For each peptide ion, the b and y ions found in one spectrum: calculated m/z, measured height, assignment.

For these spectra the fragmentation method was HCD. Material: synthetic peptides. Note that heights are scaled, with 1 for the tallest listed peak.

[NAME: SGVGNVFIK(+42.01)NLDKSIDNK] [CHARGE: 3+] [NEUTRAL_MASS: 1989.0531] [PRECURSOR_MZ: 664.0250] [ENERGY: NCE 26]
145.061: 0.030 <b2>
147.113: 0.020 <y1>
244.129: 0.090 <b3>
261.156: 0.120 <y2>
301.151: 0.030 <b4>
376.183: 0.030 <y3>
415.194: 0.030 <b5>
514.262: 0.050 <b6>
523.777: 0.010 <y9^2+>
576.299: 0.020 <y5>
608.830: 0.110 <y10^2+>
665.372: 0.140 <y11^2+>
704.394: 0.030 <y6>
738.906: 0.730 <y12^2+>
788.441: 0.210 <y13^2+>
819.421: 0.020 <y7>
845.462: 0.230 <y14^2+>
865.460: 0.070 <b16^2+>
873.973: 1.000 <y15^2+>
923.507: 0.080 <y16^2+>
952.018: 0.030 <y17^2+>
1046.548: 0.030 <y9>
1216.653: 0.070 <y10>
1329.737: 0.010 <y11>

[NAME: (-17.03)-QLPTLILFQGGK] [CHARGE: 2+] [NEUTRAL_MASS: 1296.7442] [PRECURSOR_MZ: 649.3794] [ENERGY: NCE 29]
147.113: 0.010 <y1>
204.134: 0.020 <y2>
261.156: 0.110 <y3>
322.176: 0.040 <b3>
389.214: 0.100 <y4>
423.224: 0.240 <b4>
537.321: 0.510 <y10^2+>
649.367: 1.000 <y6>
762.451: 0.400 <y7>
875.535: 0.120 <y8>
976.583: 0.080 <y9>
1073.635: 0.020 <y10>

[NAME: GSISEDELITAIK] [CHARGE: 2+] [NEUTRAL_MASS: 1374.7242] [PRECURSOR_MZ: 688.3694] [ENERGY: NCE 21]
145.061: 0.030 <b2>
147.113: 0.230 <y1>
258.145: 0.170 <b3>
260.197: 0.110 <y2>
331.234: 0.170 <y3>
345.177: 0.230 <b4>
432.282: 0.470 <y4>
474.219: 0.080 <b5>
545.366: 0.180 <y5>
559.801: 0.100 <y10^2+>
589.246: 0.050 <b6>
616.343: 0.410 <y11^2+>
658.450: 0.140 <y6>
659.859: 0.030 <y12^2+>
718.289: 0.040 <b7>
787.492: 0.110 <y7>
831.373: 0.080 <b8>
902.519: 0.510 <y8>
944.457: 0.100 <b9>
1031.562: 0.390 <y9>
1045.505: 0.040 <b10>
1116.542: 0.030 <b11>
1118.594: 1.000 <y10>
1229.626: 0.070 <b12>
1231.678: 0.030 <y11>

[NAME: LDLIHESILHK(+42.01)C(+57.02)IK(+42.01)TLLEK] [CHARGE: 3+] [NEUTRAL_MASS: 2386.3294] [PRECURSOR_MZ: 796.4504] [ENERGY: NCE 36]
147.113: 1.000 <y1>
229.118: 0.850 <b2>
276.155: 0.370 <y2>
342.202: 0.700 <b3>
389.239: 0.410 <y3>
502.324: 0.140 <y4>
592.345: 0.150 <b5>
603.371: 0.310 <y5>
721.388: 0.130 <b6>
751.395: 0.420 <b12^2+>
808.420: 0.330 <b7>
833.982: 0.150 <y13^2+>
886.561: 0.110 <y7>
892.990: 0.120 <b14^2+>
898.503: 0.180 <y14^2+>
921.504: 0.150 <b8>
967.032: 0.480 <y15^2+>
1023.574: 0.120 <y16^2+>
1034.588: 0.140 <b9>
1046.591: 0.310 <y8>

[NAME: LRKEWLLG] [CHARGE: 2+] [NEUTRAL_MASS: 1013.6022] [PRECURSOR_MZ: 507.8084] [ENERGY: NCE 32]
189.123: 0.590 <y2>
270.192: 0.060 <b2>
302.207: 0.020 <y3>
357.208: 0.180 <b5^2+>
398.287: 0.090 <b3>
413.750: 0.790 <b6^2+>
470.292: 0.400 <b7^2+>
527.330: 0.260 <b4>
713.409: 0.470 <b5>
745.424: 0.010 <y6>
826.493: 1.000 <b6>

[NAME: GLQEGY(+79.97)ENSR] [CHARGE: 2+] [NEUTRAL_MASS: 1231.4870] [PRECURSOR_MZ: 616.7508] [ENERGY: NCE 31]
171.113: 0.250 <b2>
175.119: 0.050 <y1>
262.151: 0.100 <y2>
299.171: 0.210 <b3>
376.194: 0.150 <y3>
403.147: 0.210 <y6^2+>
428.214: 0.060 <b4>
505.237: 0.210 <y4>
531.698: 0.080 <y8^2+>
588.240: 0.020 <y9^2+>
748.266: 0.170 <y5>
805.288: 1.000 <y6>
934.330: 0.410 <y7>
1062.389: 0.030 <y8>

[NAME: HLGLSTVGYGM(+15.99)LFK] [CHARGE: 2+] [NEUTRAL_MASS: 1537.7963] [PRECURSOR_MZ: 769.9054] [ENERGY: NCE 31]
147.113: 0.333 <y1>
251.150: 1.000 <b2>
294.181: 0.606 <y2>
308.172: 0.091 <b3>
407.265: 0.091 <y3>
421.256: 0.151 <b4>
611.322: 0.091 <y5>
774.385: 0.061 <y6>
831.407: 0.182 <y7>
930.475: 0.061 <y8>
985.510: 0.091 <b10>
1031.523: 0.061 <y9>
1118.555: 0.121 <y10>
1132.546: 0.121 <b11>
1245.630: 0.061 <b12>
1288.661: 0.394 <y12>
1401.745: 0.091 <y13>

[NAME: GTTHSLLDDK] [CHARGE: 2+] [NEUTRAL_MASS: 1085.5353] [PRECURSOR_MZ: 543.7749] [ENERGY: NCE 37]
147.113: 0.450 <y1>
159.076: 0.070 <b2>
262.140: 1.000 <y2>
377.167: 0.260 <y3>
397.183: 0.130 <b4>
414.217: 0.230 <y7^2+>
464.740: 0.080 <y8^2+>
484.215: 0.180 <b5>
490.251: 0.180 <y4>
515.264: 0.010 <y9^2+>
597.299: 0.100 <b6>
603.335: 0.120 <y5>
690.367: 0.420 <y6>
710.383: 0.050 <b7>
825.410: 0.090 <b8>
827.426: 0.150 <y7>
928.473: 0.050 <y8>
940.437: 0.030 <b9>